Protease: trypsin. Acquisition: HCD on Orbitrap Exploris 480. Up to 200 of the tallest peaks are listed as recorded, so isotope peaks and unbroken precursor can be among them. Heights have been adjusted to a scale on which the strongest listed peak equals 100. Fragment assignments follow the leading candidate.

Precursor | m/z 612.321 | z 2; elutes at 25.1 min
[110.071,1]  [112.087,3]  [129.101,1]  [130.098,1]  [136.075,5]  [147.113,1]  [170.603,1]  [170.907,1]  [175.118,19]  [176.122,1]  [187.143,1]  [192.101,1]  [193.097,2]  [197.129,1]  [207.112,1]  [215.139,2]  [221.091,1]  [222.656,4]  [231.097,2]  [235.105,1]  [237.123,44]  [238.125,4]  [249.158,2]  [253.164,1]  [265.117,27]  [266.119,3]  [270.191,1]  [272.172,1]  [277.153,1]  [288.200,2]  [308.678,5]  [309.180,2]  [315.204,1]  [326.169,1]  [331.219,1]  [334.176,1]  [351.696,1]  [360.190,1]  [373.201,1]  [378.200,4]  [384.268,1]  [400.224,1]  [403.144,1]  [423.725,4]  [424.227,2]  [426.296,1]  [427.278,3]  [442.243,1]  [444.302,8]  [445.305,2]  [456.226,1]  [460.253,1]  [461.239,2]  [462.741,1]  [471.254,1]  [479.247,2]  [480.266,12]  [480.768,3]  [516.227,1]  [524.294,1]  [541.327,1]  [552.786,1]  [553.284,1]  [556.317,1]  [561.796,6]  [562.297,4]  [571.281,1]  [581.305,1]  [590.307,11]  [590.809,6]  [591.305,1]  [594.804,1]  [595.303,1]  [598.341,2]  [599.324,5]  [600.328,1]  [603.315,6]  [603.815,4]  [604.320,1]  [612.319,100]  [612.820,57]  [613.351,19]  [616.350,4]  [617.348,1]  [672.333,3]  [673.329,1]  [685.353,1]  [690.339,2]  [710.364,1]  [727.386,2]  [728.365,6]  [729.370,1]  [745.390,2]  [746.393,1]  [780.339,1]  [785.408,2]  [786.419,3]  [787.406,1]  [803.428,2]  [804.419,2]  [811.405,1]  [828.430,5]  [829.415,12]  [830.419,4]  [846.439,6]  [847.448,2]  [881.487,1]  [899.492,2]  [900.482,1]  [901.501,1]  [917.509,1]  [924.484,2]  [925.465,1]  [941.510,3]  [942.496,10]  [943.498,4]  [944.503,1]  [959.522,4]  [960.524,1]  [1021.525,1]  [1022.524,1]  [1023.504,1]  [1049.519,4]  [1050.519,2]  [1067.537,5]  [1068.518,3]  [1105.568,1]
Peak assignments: 612.319 (parent 2+), 612.820 (parent 2+ 13C), 237.123 (a2), 265.117 (b2), 175.118 (y1), 480.266 (y8 2+), 829.415 (y7-NH3), 942.496 (y8-NH3), 444.302 (y3), 603.315 (parent-H2O 2+), 846.439 (y7), 728.365 (y6-NH3), 561.796 (y9 2+), 308.678 (y5 2+), 136.075 (Y immonium), 599.324 (y5-NH3), 828.430 (y7-H2O), 616.350 (y5), 238.125 (a2 13C), 1049.519 (b9), 378.200 (b3), 959.522 (y8), 603.815 (parent-H2O 2+ 13C), 423.725 (y7 2+), 943.498 (y8-NH3 13C), 562.297 (y9 2+ 13C), 830.419 (y7-NH3 13C), 480.768 (y8 2+ 13C), 112.087 (R-NH3 immonium), 941.510 (y8-H2O), 266.119 (b2 13C), 427.278 (y3-NH3), 727.386 (y6-H2O), 745.390 (y6), 215.139 (internal LT), 445.305 (y3 13C), 249.158 (internal YL-CO), 461.239 (b4-H2O), 847.448 (y7 13C), 598.341 (y5-H2O), 424.227 (y7 2+ 13C), 309.180 (y5 2+ 13C), 231.097 (internal TE), 1050.519 (b9 13C), 479.247 (b4), 1021.525 (a9), 403.144 (internal TEGD), 729.370 (y6-NH3 13C), 960.524 (y8 13C), 187.143 (internal LT-CO), 176.122 (y1 13C), 617.348 (y5 13C), 360.190 (b3-H2O), 270.191 (internal LR), 600.328 (y5-NH3 13C), 780.339 (b7), 197.129 (internal LT-H2O), 553.284 (y9-NH3 2+), 746.393 (y6 13C), 373.201 (y6 2+), 604.320 (parent-H2O 2+ 13C2), 1105.568 (y9-NH3), 1022.524 (a9 13C), 944.503 (y8-NH3 13C2), 277.153 (internal YL), 331.219 (y2), 552.786 (y9-H2O 2+)
Peptide candidates:
1. TYLTEGDLRR [almost certain, 99%]
Mods: none
Chemical formula: C52H86N16O18
Calculated monoisotopic mass: 1222.6306 Da
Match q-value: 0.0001
Neutral mass: 1222.627 Da
Residues the ladder does not order: G6-D7